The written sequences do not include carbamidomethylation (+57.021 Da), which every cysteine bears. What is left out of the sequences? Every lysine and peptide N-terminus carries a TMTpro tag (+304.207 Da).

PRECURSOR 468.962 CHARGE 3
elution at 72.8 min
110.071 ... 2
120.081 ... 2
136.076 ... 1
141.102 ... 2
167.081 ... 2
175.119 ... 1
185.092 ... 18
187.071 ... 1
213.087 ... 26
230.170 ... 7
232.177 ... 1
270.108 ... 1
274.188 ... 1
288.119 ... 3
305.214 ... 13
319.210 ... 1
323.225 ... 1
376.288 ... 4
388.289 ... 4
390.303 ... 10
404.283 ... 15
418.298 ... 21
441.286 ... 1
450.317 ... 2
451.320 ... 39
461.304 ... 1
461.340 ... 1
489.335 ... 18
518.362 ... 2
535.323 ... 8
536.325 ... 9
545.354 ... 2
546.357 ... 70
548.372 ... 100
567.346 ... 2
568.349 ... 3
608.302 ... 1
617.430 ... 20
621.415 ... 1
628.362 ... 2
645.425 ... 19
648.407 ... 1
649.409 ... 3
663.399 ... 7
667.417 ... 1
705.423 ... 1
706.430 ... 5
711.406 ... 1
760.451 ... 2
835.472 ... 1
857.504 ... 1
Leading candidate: LAGVPDPK
Posterior probability: 0.99
Alternative assignments: none close
Elemental formula: C52[13C]14H111N11[15N]4O17; Share of listed intensity explained: 79%; Source protein: Glycerol-3-phosphate phosphatase (Pgp, Q8CHP8); Location: 113-120; Measured neutral mass: 1403.864 Da; Residues the ladder does not order: none
Marked peaks:
y2 548.372
b3 546.357
y1 451.320
internal PD 213.087
b1 418.298
a4 617.430
b4 645.425
b2 489.335
internal PD-CO 185.092
tag ion 305.214
a1 390.303
y3 663.399
a3 518.362
y4 760.451
a2 461.340
b6 857.504

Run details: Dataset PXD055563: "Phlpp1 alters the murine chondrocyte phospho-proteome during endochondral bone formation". Species: Mus musculus. The sample: material: chondrocytes; extract: total protein (unenriched); fraction: 10. Protease: trypsin. Instrument | Orbitrap Fusion Lumos.